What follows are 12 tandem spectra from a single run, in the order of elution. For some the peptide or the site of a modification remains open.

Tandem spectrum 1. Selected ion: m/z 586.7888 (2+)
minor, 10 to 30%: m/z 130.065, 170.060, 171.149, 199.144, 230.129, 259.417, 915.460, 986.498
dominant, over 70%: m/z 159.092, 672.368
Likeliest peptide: WADQPETAVR (prob. 0.90)
Annotation:
672.368 → y6
915.460 → y8
986.498 → y9
230.129 → a2
159.092 → immonium W

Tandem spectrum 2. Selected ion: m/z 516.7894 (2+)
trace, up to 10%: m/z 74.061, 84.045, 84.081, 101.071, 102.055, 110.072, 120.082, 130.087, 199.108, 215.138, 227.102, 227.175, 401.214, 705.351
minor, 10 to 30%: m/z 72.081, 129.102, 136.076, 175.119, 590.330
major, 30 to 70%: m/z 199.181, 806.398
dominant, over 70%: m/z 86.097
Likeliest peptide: IITDGSLGTR (prob. 0.90)
Annotation:
175.119 → y1
590.330 → y6
705.351 → y7
806.398 → y8
227.175 → b2
199.181 → a2
215.138 → int(IT)
74.061 → immonium T
86.097 → immonium L/I

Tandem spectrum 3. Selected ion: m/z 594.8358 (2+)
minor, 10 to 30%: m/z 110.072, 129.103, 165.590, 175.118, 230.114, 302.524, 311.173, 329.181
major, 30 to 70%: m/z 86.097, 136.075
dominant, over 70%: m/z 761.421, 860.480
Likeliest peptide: AGTVVATDISVR (prob. 0.90)
Annotation:
175.118 → y1
761.421 → y7
860.480 → y8
230.114 → b3
329.181 → b4
311.173 → b4-H2O
86.097 → immonium L/I

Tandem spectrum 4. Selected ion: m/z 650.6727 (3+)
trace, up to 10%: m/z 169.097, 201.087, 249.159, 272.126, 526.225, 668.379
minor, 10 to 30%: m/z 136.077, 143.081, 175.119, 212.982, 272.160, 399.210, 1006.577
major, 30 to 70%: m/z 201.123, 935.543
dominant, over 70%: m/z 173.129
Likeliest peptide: SIAAEAGAGSEAPAVVAVSHR (prob. 0.90)
Annotation:
175.119 → y1
399.210 → y3
668.379 → y6
935.543 → y9
1006.577 → y10
201.123 → b2
272.160 → b3
173.129 → a2
143.081 → int(AA)
169.097 → int(AP)
201.087 → int(AE)
272.126 → int(AAE)

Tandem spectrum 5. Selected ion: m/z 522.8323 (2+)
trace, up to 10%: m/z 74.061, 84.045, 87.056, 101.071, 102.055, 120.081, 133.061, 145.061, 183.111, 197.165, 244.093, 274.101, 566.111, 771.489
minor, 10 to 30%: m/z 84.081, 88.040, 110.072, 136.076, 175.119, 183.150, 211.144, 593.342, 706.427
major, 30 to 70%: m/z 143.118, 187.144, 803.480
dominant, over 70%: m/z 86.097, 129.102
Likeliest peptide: KLPLATVFR (prob. 0.99)
Annotation:
175.119 → y1
593.342 → y5
706.427 → y6
803.480 → y7
74.061 → immonium T
84.081 → immonium K-NH3
86.097 → immonium L/I
120.081 → immonium F

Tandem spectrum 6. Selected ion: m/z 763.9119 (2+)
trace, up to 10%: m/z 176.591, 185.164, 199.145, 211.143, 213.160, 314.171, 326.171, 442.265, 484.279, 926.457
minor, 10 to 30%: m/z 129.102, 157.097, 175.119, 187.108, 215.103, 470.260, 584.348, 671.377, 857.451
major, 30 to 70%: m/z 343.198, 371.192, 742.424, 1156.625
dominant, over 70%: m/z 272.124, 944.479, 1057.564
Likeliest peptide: GVDVVLSDASPAQLR (prob. 0.99)
Annotation:
175.119 → y1
584.348 → y5
671.377 → y6
742.424 → y7
857.451 → y8
944.479 → y9
1057.564 → y10
1156.625 → y11
157.097 → b2
272.124 → b3
371.192 → b4
470.260 → b5
129.102 → a2
343.198 → a4
442.265 → a5
185.164 → int(VL-CO)
187.108 → int(VD-CO)
199.145 → int(VV)
213.160 → int(VL)
215.103 → int(VD)
314.171 → int(VDV)

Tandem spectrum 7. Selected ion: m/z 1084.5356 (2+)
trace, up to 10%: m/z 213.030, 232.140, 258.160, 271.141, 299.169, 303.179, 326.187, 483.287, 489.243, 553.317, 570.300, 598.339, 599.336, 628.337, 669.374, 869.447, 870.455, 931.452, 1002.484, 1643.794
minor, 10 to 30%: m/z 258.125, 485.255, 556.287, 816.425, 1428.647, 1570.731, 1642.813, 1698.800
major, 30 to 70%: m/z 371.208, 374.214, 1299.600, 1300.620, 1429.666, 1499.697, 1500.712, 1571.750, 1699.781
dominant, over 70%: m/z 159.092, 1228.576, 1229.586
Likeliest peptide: IAWVGAAAEAPEADEVVDAAGR (prob. 0.99)
Annotation:
232.140 → y2
303.179 → y3
374.214 → y4
489.243 → y5
816.425 → y8
931.452 → y9
1002.484 → y10
1228.576 → y12
1299.600 → y13
1428.647 → y14
1499.697 → y15
1570.731 → y16
1698.800 → y18
371.208 → b3
598.339 → b6
669.374 → b7
869.447 → b9
570.300 → y6-H2O
258.125 → int(AW)
271.141 → int(GAAA)
299.169 → int(VGAA)
159.092 → immonium W
870.455 → b9 13C
1229.586 → y12 13C
1500.712 → y15 13C

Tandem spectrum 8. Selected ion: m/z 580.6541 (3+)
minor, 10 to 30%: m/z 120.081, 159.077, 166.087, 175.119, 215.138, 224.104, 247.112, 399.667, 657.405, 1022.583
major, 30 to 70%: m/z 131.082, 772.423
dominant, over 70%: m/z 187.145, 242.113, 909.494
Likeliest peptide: GTTIVM(+15.99)VLHDLNLAAR (prob. 0.90)
Annotation:
175.119 → y1
657.405 → y6
909.494 → y8
1022.583 → y9
159.077 → b2
242.113 → b3-H2O
131.082 → a2
187.145 → int(TI-CO)
215.138 → int(TI)
247.112 → int(VM(+15.99))

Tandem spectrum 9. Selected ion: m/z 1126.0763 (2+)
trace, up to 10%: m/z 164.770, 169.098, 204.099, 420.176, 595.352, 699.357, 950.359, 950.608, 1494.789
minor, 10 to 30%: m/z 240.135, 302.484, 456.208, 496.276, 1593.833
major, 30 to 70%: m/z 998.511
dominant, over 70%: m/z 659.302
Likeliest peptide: LWKDC(+57.02)PVVPIDVAVPAATDQG (prob. 0.60)
Annotation:
204.099 → y2
420.176 → y4
659.302 → y7
998.511 → b8
169.098 → int(PA)
240.135 → int(PAA)
456.208 → int(PAATD)
496.276 → int(PIDVA)

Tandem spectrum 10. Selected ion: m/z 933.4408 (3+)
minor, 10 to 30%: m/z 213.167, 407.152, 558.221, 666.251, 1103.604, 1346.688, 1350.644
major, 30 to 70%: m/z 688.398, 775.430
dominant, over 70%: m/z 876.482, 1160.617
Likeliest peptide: QYDC(+57.02)VLQTGGSDQWGNLTSGTELIR (prob. 0.90)
Annotation:
688.398 → y6
775.430 → y7
876.482 → y8
1103.604 → y10
1160.617 → y11
1346.688 → y12
407.152 → b3
666.251 → b5

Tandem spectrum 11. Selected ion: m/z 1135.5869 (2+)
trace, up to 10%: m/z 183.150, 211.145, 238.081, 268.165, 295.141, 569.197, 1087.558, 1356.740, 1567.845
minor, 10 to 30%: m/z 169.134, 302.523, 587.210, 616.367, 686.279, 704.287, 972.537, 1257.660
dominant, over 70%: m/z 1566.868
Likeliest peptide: EAGMTDVPIVGIDGIADGLEAVK (prob. 0.90)
Annotation:
616.367 → y6
972.537 → y10
1087.558 → y11
1257.660 → y13
1356.740 → y14
1566.868 → y16
704.287 → b7
587.210 → b6-H2O
686.279 → b7-H2O
183.150 → int(PI-CO)
211.145 → int(PI)

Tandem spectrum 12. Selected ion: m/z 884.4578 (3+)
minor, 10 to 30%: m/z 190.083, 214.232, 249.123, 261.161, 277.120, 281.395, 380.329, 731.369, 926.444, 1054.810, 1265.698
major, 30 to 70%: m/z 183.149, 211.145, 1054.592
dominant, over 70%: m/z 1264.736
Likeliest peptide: FEPGADDDGVSVVVPLPLLAQIEDR (prob. 0.60)
Annotation:
731.369 → y6
1054.592 → y9
1264.736 → y11
277.120 → b2
249.123 → a2
183.149 → int(PL-CO)
211.145 → int(PL)

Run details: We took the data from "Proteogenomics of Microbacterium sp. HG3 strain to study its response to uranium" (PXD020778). The specimen is from Microbacterium sp. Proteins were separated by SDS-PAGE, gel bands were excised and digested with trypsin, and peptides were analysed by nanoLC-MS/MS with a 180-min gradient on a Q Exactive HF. The sample: strain: HG3. Digestion protease: trypsin. Tandem mass spectra were obtained on Q Exactive HF.